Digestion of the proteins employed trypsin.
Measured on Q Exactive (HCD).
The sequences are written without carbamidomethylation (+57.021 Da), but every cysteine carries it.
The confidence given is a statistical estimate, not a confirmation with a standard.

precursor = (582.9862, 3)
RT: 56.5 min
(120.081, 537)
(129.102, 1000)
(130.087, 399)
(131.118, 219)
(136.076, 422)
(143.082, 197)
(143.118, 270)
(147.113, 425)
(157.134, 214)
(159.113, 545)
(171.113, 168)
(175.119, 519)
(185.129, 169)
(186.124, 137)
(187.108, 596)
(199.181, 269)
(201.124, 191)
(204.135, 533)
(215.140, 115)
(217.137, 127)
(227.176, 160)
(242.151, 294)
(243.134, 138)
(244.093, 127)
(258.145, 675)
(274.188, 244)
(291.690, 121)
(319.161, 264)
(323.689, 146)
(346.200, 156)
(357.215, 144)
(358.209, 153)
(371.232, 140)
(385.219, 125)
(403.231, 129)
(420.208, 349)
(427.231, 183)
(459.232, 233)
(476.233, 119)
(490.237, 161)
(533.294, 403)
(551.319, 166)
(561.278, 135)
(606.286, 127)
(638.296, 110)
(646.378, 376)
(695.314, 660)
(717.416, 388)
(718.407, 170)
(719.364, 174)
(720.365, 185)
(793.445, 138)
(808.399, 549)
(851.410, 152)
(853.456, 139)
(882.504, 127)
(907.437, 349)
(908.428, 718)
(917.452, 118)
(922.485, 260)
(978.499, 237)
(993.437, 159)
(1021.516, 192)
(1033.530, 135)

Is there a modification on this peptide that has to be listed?
Yes, as follows: oxidation on M4.

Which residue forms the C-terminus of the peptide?
K = lysine.

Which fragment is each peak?
147.113 = y(1) | 204.135 = y(2) | 319.161 = y(3) | 420.208 = y(4) | 533.294 = y(5) | 646.378 = y(6) | 323.689 = y(6)²⁺ | 717.416 = y(7) | 561.278 = b(4) | 917.452 = b(7) | 459.232 = b(7)²⁺ | 129.102 = y(1)-H2O | 130.087 = y(1)-NH3 | 186.124 = y(2)-H2O | 187.108 = y(2)-NH3 | 258.145 = y(5)-H2O²⁺ | 853.456 = b(7)-CH4SO

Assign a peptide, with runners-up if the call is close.
RKEM[Oxidation]LQDIAILTDGK
Match probability: 99%

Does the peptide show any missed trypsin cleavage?
2 skipped, after R1 and K2.

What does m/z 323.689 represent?
m/z 323.689 = y(6)²⁺; the last 6 residues (ILTDGK), charge 2+.